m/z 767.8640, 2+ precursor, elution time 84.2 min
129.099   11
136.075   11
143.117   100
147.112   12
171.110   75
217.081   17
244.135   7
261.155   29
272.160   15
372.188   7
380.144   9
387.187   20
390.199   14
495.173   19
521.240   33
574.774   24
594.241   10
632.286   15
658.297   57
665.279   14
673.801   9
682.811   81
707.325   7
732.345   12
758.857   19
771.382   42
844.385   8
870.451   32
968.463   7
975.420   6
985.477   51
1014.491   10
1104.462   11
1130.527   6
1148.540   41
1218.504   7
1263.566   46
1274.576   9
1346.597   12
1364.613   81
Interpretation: AVTDYDVLHMENK
ID confidence: secure
Modified residues: none | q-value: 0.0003 | Protein's organism: Heligmosomoides polygyrus | Measured neutral mass: 1533.713 Da | Stretches of unproven order: none
Assigned peaks: immonium Y at 136.075, a(2) at 143.117, y(1) at 147.112, b(2) at 171.110, internal TD at 217.081, y(2) at 261.155, b(3) at 272.160, y(3)-H2O at 372.188, internal TDY at 380.144, b(4) at 387.187, y(3) at 390.199, internal TDYD at 495.173, y(4) at 521.240, y(9)^2+ at 574.774, y(10)^2+ at 632.286, y(5) at 658.297, b(6) at 665.279, y(11)-H2O^2+ at 673.801, y(11)^2+ at 682.811, y(12)^2+ at 732.345, precursor-H2O^2+ at 758.857, y(6) at 771.382, y(7) at 870.451, y(8) at 985.477, b(9) at 1014.491, y(9)-H2O at 1130.527, y(9) at 1148.540, y(10) at 1263.566, b(11) at 1274.576, y(11)-H2O at 1346.597, y(11) at 1364.613

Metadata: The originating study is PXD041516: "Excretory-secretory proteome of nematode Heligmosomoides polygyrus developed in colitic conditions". Taxon: Heligmosomoides polygyrus bakeri. The sample: material: excretory-secretory products; time: L4 stage (6 days post infection). Enzymatic digestion was performed using trypsin. Instrument = LTQ Orbitrap Elite.